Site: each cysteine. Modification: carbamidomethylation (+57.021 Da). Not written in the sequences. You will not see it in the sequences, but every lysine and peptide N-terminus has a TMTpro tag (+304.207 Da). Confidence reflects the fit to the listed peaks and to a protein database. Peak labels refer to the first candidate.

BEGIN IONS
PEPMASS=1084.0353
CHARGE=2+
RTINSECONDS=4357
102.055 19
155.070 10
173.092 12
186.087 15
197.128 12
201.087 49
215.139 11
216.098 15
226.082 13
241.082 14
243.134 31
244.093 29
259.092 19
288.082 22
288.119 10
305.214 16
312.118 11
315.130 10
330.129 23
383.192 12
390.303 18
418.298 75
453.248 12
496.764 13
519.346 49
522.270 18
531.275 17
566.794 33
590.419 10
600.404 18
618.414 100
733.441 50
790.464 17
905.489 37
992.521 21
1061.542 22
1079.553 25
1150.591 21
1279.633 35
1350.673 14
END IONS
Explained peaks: 418.298 (b1+ +I); 519.346 (b2+ +T); 618.414 (b3+ +V); 733.441 (b4+ +N(deam)); 790.464 (b5+ +G); 905.489 (b6+ +D); 992.521 (b7+ +S); 1079.553 (b8+ +S); 1150.591 (b9+ +A); 1279.633 (b10+ +E); 1350.673 (b11+ +A); 243.134 (y2-H2O+); 600.404 (b3-H2O+); 1061.542 (b8-H2O+); 390.303 (a1+); 590.419 (a3+); 173.092 (int(AE-CO)); 186.087 (int(AN)); 201.087 (int(AE)); 216.098 (int(NE-CO)); 226.082 (int(NE-H2O)); 241.082 (int(EE-H2O)); 244.093 (int(NE)); 259.092 (int(EE)); 288.082 (int(N(deam)GD)); 288.119 (int(SAE)); 312.118 (int(EAE-H2O)); 315.130 (int(ANE)); 330.129 (int(EAE)); 102.055 (imm. E); 305.214 (tag ion)
Proposed peptide: ITVN(deam)GDSSAEAEELANEI
Conf.: 0.99
Alternatives: none
Modifications: deamidation on N4; Molecular formula: C84[13C]7H148N20[15N]2O38; Precursor mass error: +2.8 ppm; Matched intensity: 86%; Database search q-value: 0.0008; Protein match: N-alpha-acetyltransferase 15, NatA auxiliary subunit (NAA15, Q9BXJ9); Position in protein: 849-866; Organism: Homo sapiens; Residues the ladder does not order: E12-I18

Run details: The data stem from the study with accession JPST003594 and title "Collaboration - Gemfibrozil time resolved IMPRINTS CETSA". The sample comes from Homo sapiens. Sample conditions: strain: PC3; fraction: 18. Proteins were digested with trypsin. Acquisition details: instrument Q Exactive, fragmentation HCD.